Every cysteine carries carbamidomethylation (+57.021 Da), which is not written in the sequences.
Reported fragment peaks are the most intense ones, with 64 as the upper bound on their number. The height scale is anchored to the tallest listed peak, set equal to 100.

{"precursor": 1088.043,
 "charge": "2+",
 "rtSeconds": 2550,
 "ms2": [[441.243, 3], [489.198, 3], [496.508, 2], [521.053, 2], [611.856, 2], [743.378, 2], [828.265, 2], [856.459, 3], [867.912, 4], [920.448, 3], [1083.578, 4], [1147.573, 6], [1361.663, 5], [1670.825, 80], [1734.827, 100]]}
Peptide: NLNVPFEDVNILENEM(ox)LR
P(correct): 0.60
Alternative assignments: none of these - 0.40
Labelled peaks: 920.448 = y7 | 1147.573 = y9 | 1361.663 = y11 | 1734.827 = y14 | 867.912 = y14²⁺ | 441.243 = b4 | 1083.578 = y9-CH4SO | 1670.825 = y14-CH4SO | 489.198 = PFED internal

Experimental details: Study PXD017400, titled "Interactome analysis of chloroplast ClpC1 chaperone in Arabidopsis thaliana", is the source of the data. Species: Arabidopsis thaliana. Strep-Tactin XT affinity purification, SDS-PAGE, 6 gel slices per lane, in-gel trypsin digestion, nanoLC C18 100 min gradient, Q Exactive data-dependent MS/MS. Conditions of this sample: material: rosette leaf, StrepTactin affinity eluate. Proteolysis: trypsin. Instrument of acquisition: Q Exactive.